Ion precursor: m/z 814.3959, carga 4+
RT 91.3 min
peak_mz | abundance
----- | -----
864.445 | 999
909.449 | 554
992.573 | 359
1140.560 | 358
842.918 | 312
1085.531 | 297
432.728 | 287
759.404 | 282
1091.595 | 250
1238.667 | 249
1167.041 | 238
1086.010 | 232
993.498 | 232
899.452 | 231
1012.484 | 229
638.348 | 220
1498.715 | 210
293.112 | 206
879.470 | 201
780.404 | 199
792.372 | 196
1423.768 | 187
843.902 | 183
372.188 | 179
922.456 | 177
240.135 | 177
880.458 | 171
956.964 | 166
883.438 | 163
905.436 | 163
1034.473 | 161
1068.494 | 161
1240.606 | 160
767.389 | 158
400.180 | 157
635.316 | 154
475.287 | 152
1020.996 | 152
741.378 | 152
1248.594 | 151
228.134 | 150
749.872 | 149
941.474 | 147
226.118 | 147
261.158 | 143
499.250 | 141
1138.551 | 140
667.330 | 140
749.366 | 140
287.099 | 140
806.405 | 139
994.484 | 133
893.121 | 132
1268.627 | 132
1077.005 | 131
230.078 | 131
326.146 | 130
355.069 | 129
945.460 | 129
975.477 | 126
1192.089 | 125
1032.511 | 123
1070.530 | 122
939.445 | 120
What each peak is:
* 475.287 = y_4+
* 638.348 = y_5+
* 767.389 = y_6+
* 864.445 = y_7+
* 432.728 = y_7++
* 993.498 = y_8+
* 1140.560 = y_9+
* 1268.627 = y_10+
* 1498.715 = y_12+
* 749.872 = y_12++
* 842.918 = y_13++
* 899.452 = y_14++
* 956.964 = y_15++
* 1020.996 = y_16++
* 1167.041 = y_18++
* 1248.594 = y_19++
* 499.250 = b_5+
* 759.404 = b_7+
* 922.456 = b_8+
* 1085.531 = b_9+
* 975.477 = y_8-H2O+
* 1012.484 = y_16-NH3++
* 1077.005 = y_17-NH3++
* 905.436 = b_8-NH3+
* 1068.494 = b_9-NH3+
* 228.134 = internal IN
* 230.078 = internal ND
* 261.158 = internal LF
* 287.099 = internal NDG
* 293.112 = internal YE
* 400.180 = internal INDG
Peptide call: VINDGLFYYEQDLWTEKFEPEYSQIK (prob. 99%)
Theoretical neutral mass: 3253.5496 Da
Explained intensity: 53%
Species: Mus musculus
Observed mass: 3253.554 Da
Stretches of unproven order: V1-G5, L6-F7, T15-E16, S23-K26

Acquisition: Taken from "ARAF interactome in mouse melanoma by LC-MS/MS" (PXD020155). Origin (species): Mus musculus. Sample conditions: strain: NRAS-mutated mouse melanoma cells; material: cultured melanoma cells; medium: HAM F-12 with 10% fetal bovine serum; extract: anti-ARAF immunoprecipitation, on-bead tryptic digest. Enzyme: trypsin. Acquisition details: instrument Q Exactive HF-X, fragmentation HCD.